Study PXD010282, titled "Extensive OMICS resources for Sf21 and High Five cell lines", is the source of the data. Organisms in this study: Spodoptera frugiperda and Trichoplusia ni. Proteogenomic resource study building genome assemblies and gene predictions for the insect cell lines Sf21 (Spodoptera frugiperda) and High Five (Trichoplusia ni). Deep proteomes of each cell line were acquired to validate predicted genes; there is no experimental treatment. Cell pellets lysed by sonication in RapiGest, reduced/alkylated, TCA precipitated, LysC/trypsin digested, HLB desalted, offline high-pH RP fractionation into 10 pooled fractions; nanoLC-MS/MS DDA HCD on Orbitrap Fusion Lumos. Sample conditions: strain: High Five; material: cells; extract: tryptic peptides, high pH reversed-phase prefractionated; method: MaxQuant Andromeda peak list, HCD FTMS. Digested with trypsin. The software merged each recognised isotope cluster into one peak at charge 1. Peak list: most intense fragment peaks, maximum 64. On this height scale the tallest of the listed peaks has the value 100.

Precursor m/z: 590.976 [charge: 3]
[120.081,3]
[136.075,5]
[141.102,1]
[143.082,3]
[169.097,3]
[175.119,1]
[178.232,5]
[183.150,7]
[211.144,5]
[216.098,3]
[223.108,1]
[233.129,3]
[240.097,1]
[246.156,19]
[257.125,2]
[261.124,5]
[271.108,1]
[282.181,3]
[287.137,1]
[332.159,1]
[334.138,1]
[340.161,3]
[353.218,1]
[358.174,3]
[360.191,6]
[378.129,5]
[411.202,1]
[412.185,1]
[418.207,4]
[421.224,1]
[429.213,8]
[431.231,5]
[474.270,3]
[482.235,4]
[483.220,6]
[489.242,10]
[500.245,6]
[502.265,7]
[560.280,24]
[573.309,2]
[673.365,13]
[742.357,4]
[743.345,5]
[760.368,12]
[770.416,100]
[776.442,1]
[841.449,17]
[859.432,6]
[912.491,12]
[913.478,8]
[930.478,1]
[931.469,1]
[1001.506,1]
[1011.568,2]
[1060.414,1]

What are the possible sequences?
AANTAAPYVAAPLAAGDAR (confident)

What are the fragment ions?
175.12 → y1
246.16 → y2
418.21 → y4
489.24 → y5
560.28 → y6
673.37 → y7
770.42 → y8
841.45 → y9
421.22 → y9++
912.49 → y10
1011.57 → y11
143.08 → b2
257.13 → b3
358.17 → b4
429.21 → b5
500.25 → b6
760.37 → b8
859.43 → b9
930.48 → b10
1001.51 → b11
240.10 → b3-NH3
340.16 → b4-H2O
411.20 → b5-H2O
412.19 → b5-NH3
482.24 → b6-H2O
483.22 → b6-NH3
742.36 → b8-H2O
743.35 → b8-NH3
141.10 → internal AP-CO
169.10 → internal AP
183.15 → internal PL-CO
211.14 → internal PL
216.10 → internal NT
233.13 → internal PY-CO
261.12 → internal PY
282.18 → internal APL
287.14 → internal ANT
332.16 → internal APY
353.22 → internal AAPL
360.19 → internal PYV
431.23 → internal APYV
502.27 → internal PYVAA
136.08 → imm(Y)

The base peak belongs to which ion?
m/z 770.416 is identified as y8, representing the last 8 residues (PLAAGDAR), charge 1+.

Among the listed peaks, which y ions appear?
y1, y2, y4, y5, y6, y7, y8, y9, y10 and y11.

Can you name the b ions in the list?
b2, b3, b4, b5, b6, b8, b9, b10 and b11.